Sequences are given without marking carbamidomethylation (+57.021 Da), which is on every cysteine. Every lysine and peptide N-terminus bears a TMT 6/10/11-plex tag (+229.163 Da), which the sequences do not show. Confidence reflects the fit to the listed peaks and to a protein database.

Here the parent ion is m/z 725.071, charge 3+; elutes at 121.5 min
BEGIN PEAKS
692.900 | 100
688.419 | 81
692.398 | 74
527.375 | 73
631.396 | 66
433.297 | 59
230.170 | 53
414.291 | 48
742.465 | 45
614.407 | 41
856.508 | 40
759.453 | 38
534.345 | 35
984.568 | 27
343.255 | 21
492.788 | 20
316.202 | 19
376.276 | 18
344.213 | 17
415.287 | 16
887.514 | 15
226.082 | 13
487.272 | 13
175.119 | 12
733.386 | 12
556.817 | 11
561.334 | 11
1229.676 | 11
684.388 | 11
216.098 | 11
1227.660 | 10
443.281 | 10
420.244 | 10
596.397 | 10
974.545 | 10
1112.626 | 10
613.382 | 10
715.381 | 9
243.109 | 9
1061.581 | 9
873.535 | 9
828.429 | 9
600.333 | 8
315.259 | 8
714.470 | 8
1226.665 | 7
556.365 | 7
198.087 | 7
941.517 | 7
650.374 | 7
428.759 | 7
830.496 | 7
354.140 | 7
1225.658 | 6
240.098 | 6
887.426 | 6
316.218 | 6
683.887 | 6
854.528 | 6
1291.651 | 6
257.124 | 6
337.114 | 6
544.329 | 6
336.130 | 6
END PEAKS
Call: LALSQNQQSSGAAGPTGK
Est. probability: 99%
Modified residues: only the fixed ones | Molecular formula: C86[13C]8H159N25[15N]2O31 | Calculated mass: 2172.1904 Da | Intensity explained: 63% | Bond coverage: 17 of 17 | Observed mass: 2172.191 Da | Stretches of unproven order: none
Matched peaks:
BEGIN PEAKS
692.900 | 100 [n/a]
688.419 | 81 [y5]
692.398 | 74 [n/a]
527.375 | 73 [b3]
631.396 | 66 [y4]
433.297 | 59 [y2]
230.170 | 53 [whole tag]
414.291 | 48 [b2]
742.465 | 45 [b5]
614.407 | 41 [b4]
856.508 | 40 [b6]
759.453 | 38 [y6]
534.345 | 35 [y3]
984.568 | 27 [b7]
343.255 | 21 [b1]
492.788 | 20 [n/a]
316.202 | 19 [y4^2]
376.276 | 18 [y1]
344.213 | 17 [n/a]
415.287 | 16 [y2-H2O]
887.514 | 15 [y8]
226.082 | 13 [n/a]
487.272 | 13 [n/a]
175.119 | 12 [n/a]
733.386 | 12 [n/a]
556.817 | 11 [n/a]
561.334 | 11 [n/a]
1229.676 | 11 [n/a]
684.388 | 11 [n/a]
216.098 | 11 [SQ internal]
1227.660 | 10 [n/a]
443.281 | 10 [n/a]
420.244 | 10 [n/a]
596.397 | 10 [b4-H2O]
974.545 | 10 [y9]
1112.626 | 10 [b8]
613.382 | 10 [y4-H2O]
715.381 | 9 [n/a]
243.109 | 9 [QN internal]
1061.581 | 9 [y10]
873.535 | 9 [n/a]
828.429 | 9 [n/a]
600.333 | 8 [n/a]
315.259 | 8 [a1]
714.470 | 8 [a5]
1226.665 | 7 [n/a]
556.365 | 7 [n/a]
198.087 | 7 [SQ-H2O internal]
941.517 | 7 [n/a]
650.374 | 7 [n/a]
428.759 | 7 [n/a]
830.496 | 7 [y7]
354.140 | 7 [n/a]
1225.658 | 6 [n/a]
240.098 | 6 [n/a]
887.426 | 6 [n/a]
316.218 | 6 [n/a]
683.887 | 6 [n/a]
854.528 | 6 [n/a]
1291.651 | 6 [n/a]
257.124 | 6 [QQ internal]
337.114 | 6 [n/a]
544.329 | 6 [n/a]
336.130 | 6 [n/a]
END PEAKS

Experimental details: The origin of the sample is Homo sapiens. Proteogenomic study of lung adenocarcinoma in never-smokers lacking EGFR and ALK alterations, integrating genome, transcriptome and TMT-based proteome and phosphoproteome of tumors and adjacent normal tissue. Tumors were classified into proliferation, immune, angiogenesis and metabolism subgroups with distinct outcomes. Each run is one high-pH fraction of a TMT 10-plex set mixing several patients' samples. The protease used was trypsin. These are HCD spectra acquired on Q Exactive.